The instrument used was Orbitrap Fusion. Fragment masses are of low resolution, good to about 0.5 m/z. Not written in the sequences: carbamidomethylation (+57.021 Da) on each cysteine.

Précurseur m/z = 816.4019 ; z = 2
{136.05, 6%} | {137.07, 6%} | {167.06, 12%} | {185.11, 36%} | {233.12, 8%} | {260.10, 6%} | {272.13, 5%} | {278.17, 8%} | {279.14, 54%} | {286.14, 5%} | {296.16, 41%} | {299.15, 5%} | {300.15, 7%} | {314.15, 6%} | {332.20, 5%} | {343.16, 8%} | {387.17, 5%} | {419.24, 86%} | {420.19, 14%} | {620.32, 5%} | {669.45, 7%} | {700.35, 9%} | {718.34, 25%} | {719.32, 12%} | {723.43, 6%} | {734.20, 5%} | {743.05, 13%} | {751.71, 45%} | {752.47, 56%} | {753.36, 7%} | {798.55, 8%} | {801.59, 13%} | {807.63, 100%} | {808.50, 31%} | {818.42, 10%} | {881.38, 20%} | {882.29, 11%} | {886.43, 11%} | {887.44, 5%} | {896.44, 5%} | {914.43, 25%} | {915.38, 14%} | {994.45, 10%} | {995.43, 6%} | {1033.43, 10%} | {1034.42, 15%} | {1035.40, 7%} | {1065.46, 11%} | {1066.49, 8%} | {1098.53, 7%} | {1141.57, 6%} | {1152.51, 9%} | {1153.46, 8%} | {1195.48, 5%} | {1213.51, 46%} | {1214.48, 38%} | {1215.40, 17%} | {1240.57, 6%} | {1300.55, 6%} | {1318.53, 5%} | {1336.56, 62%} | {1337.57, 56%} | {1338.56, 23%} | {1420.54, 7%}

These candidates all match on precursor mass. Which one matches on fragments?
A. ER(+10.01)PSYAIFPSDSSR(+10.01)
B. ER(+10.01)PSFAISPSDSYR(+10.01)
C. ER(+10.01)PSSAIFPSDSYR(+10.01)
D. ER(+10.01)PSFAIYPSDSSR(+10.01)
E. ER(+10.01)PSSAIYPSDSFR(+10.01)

E.

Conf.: confident, 99%
Peak labels: parent-18(2+) = 807.63, y3 = 419.24, y12 = 1336.56, y12 isotope = 1337.57, b2-17 = 279.14, b11 = 1213.51, y13(2+) = 751.71, b2 = 296.16, b11 isotope = 1214.48, y1 = 185.11, y6 = 718.34, b8 = 914.43, y7 = 881.38, y3 isotope = 420.19, b8 isotope = 915.38, y13-18(2+) = 743.05, y1-18 = 167.06, y6 isotope = 719.32, y7 isotope = 882.29, a8 = 886.43, y9 = 1065.46, y8 = 994.45, y10 = 1152.51, y6-18 = 700.35, b2-18 = 278.17, y9 isotope = 1066.49, y10 isotope = 1153.46, b10 = 1098.53, immonium Y = 136.05, b12 = 1300.55, y2-18 = 314.15, a7 = 723.43, y8 isotope = 995.43, b11-18 = 1195.48, y2 = 332.20, b8-18 = 896.44, y12-18 = 1318.53